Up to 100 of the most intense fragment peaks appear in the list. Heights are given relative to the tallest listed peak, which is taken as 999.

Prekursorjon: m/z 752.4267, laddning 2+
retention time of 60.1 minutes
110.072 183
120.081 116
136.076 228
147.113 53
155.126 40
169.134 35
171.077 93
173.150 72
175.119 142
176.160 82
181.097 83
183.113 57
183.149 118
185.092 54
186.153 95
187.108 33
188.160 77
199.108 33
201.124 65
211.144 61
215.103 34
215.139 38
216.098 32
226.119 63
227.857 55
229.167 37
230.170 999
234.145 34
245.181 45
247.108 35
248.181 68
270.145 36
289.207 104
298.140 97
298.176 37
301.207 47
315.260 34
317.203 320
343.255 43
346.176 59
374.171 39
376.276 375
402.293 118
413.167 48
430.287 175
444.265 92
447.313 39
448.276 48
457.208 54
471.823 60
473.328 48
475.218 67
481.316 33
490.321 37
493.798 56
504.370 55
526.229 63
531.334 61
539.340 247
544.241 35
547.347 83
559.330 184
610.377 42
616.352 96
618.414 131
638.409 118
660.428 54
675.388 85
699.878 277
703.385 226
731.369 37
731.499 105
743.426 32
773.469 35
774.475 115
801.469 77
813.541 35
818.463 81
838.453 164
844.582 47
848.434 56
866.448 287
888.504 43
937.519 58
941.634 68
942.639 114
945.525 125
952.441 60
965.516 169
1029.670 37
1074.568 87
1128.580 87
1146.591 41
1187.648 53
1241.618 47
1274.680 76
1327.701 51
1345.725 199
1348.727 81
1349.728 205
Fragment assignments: 136.076 -> immonium Y, 230.170 -> whole tag, 289.207 -> a1, 317.203 -> b1, 376.276 -> y1, 402.293 -> a2, 430.287 -> b2, 531.334 -> a3, 539.340 -> y2, 559.330 -> b3, 616.352 -> b4, 638.409 -> y3, 675.388 -> a5, 703.385 -> b5, 743.426 -> precursor-H2O^2+, 801.469 -> y4, 838.453 -> a6, 848.434 -> b6-H2O, 866.448 -> b6, 888.504 -> y5, 937.519 -> a7, 945.525 -> y6, 965.516 -> b7, 1074.568 -> y7, 1128.580 -> b8, 1187.648 -> y8
Suggested sequence: (+229.16)-SIEGSYVYK(+229.16) [99%]
PTMs: a TMT 6/10/11-plex tag on the N-terminus and a TMT 6/10/11-plex tag on K9 | Explained intensity: 47% | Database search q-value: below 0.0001 | Source protein: Rab GDP dissociation inhibitor (Gdi, Q24349) | Taxon: Drosophila melanogaster | Precursor neutral mass: 1502.839 Da

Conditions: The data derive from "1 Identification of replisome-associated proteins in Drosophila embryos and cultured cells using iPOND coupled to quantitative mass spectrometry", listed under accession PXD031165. The sample derives from Drosophila melanogaster. The sample: extract: iPOND streptavidin pull-down of EdU-labelled nascent chromatin; multiplexed conditions: EdU pulse and thymidine chase replicates. Peptides were produced with trypsin as the protease. Fragmentation = HCD.